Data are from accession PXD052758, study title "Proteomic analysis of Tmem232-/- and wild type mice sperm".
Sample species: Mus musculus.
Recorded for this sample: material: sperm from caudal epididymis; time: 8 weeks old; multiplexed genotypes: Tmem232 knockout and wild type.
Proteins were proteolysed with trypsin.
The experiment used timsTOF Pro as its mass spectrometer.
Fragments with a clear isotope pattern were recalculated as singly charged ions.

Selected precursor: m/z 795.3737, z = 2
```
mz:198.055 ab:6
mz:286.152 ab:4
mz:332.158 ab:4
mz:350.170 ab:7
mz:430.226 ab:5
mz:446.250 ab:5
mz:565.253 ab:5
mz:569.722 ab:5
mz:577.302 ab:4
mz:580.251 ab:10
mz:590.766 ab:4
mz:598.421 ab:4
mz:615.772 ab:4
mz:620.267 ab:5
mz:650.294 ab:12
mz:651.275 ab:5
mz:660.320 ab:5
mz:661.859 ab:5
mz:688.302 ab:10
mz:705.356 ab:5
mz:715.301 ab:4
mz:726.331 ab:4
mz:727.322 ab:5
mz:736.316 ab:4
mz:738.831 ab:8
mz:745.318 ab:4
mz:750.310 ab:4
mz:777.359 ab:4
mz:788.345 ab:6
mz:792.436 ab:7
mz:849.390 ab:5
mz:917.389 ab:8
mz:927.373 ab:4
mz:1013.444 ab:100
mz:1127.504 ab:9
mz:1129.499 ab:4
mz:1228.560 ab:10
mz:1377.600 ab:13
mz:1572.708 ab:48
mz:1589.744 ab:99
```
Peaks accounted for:
y6 650.294
y9 1013.444
y10 1127.504
y11 1228.560
y12++ 688.302
y13++ 738.831
b5 577.302
prec 1589.744
int(TFT) 350.170
Peptide call: ITFTNPEHASDAMR
P(correct): 90%
Other candidates: -
PTMs: none
Mass error: +1.5 ppm
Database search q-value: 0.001
From protein: RNA-binding protein 3 (Rbm3, O89086)
Position in protein: 52-65
Protein's organism: Mus musculus
Precursor neutral mass: 1588.733 Da
Termini: one end was not made by the enzyme
Residues the ladder does not order: P6-H8, A9-R14